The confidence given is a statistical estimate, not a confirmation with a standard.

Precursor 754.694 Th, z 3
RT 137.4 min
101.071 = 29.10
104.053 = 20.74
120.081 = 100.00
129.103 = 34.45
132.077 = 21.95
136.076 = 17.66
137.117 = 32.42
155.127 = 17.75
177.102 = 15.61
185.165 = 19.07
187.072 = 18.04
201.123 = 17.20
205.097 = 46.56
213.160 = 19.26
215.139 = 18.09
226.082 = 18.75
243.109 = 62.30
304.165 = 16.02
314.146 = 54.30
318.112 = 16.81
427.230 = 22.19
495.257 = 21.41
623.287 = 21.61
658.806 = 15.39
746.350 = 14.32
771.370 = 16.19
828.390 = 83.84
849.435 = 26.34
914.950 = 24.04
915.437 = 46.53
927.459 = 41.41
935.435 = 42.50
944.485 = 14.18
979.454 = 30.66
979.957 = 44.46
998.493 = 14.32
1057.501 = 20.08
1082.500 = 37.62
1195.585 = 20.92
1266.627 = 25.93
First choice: FGVQMDRVDQSAVGFEYQGK as its M+1 isotope (good)
Monoisotopic mass: 2260.0583 Da
Intensity explained: 56%
Cleavages seen: 9 of 19
Species: Homo sapiens
Measured neutral mass: 2261.060 Da (M+1 peak)
Order taken from the database: M5-S11, F15-E16, Y17-K20
Peaks accounted for:
imm. F: 120.081
y7: 828.390
b2: 205.097
y16(2+): 915.437
y17(2+) iso1: 979.957
y8: 927.459
y1-H2O: 129.103
y17(2+): 979.454
imm. Q: 101.071
b11-H2O(2+): 623.287
y4: 495.257
y11-H2O: 1195.585
imm. M: 104.053
y19(2+): 1057.501
imm. Y: 136.076
y6: 771.370
b3: 304.165
a2: 177.102
b12-H2O(2+): 658.806
y9: 998.493

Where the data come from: The biological source of the sample is Homo sapiens. SILAC-labelled rho0 and 143B.TK- cells mixed; proteome analysed unfractionated or pH-fractionated; peptides fractionated and TiO2-enriched for phosphopeptides; ubiquitin remnant enrichment; shotgun LC-MS/MS on Q Exactive. Recorded for this sample: material: cells; strain: 143B.TK- and its rho0 derivative (mixed); method: SILAC labelling, Q Exactive; silac mix: rho0 cells versus parental 143B.TK- cells. The sample was digested using trypsin. The method of fragmentation was HCD.